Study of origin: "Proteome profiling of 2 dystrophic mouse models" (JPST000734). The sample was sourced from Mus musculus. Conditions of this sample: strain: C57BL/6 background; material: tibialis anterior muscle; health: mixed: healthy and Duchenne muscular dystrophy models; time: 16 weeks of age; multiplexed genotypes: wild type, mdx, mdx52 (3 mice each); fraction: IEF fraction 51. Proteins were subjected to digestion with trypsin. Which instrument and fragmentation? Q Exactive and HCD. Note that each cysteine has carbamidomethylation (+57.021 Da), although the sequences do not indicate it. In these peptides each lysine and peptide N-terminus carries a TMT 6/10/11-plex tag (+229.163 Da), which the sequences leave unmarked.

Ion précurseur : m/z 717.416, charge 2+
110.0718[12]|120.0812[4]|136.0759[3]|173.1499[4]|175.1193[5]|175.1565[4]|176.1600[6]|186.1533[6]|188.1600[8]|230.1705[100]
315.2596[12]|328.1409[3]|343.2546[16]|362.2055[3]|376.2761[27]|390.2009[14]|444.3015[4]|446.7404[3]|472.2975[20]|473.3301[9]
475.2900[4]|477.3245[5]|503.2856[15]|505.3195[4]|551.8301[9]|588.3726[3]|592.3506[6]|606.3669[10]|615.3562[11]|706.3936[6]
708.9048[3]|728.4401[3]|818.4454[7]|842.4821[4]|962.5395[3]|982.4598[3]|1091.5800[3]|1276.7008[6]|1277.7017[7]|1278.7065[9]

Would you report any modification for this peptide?
Yes. Mods: methylation on E3.

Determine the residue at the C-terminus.
K (lysine).

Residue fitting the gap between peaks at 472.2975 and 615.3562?
Difference 143.0587, in line with glutamate (E) with methylation (residue mass 143.0582).

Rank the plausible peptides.
LEE(me)LNSEK - 90%

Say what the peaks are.
whole tag at 230.1705, a1 at 315.2596, b1 at 343.2546, y1 at 376.2761, a2 at 444.3015, b2 at 472.2975, y2 at 505.3195, y3 at 592.3506, b3 at 615.3562, y4 at 706.3936, precursor-17^2+ at 708.9048, b4 at 728.4401, b5 at 842.4821, y6 at 962.5395, y7 at 1091.5800

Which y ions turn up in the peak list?
y1, y2, y3, y4, y6 and y7.

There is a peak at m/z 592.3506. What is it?
m/z 592.3506 = y3; the last 3 residues (SEK), charge 1+.

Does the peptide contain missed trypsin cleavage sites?
No missed sites.

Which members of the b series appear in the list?
b1, b2, b3, b4 and b5.